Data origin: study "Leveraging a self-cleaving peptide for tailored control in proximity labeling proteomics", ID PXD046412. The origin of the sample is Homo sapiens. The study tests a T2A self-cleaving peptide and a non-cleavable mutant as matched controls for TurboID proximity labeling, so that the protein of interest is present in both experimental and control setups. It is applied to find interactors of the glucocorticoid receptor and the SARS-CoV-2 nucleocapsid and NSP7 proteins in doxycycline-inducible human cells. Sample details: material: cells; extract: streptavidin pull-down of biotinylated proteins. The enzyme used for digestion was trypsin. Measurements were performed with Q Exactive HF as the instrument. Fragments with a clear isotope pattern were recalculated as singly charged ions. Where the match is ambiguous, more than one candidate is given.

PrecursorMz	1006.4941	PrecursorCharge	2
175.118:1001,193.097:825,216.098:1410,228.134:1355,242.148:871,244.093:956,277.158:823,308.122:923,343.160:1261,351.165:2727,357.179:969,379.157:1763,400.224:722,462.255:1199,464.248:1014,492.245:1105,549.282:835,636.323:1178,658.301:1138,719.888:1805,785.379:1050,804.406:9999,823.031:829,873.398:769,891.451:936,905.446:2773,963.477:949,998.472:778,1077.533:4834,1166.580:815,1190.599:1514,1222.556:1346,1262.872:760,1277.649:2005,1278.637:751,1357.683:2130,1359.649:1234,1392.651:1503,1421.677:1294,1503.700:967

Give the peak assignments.
- 462.255: y4
- 549.282: y5
- 636.323: y6
- 804.406: y8
- 905.446: y9
- 1077.533: y11
- 1190.599: y12
- 1277.649: y13
- 1392.651: y14
- 216.098: b3
- 379.157: b4
- 492.245: b5
- 1503.700: y15-NH3
- 1359.649: b14-NH3
- 351.165: a4
- 464.248: a5
- 242.148: internal LQ
- 244.093: internal QD
- 308.122: internal SGY
- 343.160: internal PASS

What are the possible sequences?
ASGYLQDSLATTPASSSIDK - 99%

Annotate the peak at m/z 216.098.
Ion b3 is the peak at m/z 216.098: the first 3 residues (ASG), charge 1+.

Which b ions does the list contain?
b3, b4 and b5.

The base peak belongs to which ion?
mz=804.406; ion=y8; description=the last 8 residues (PASSSIDK), charge 1+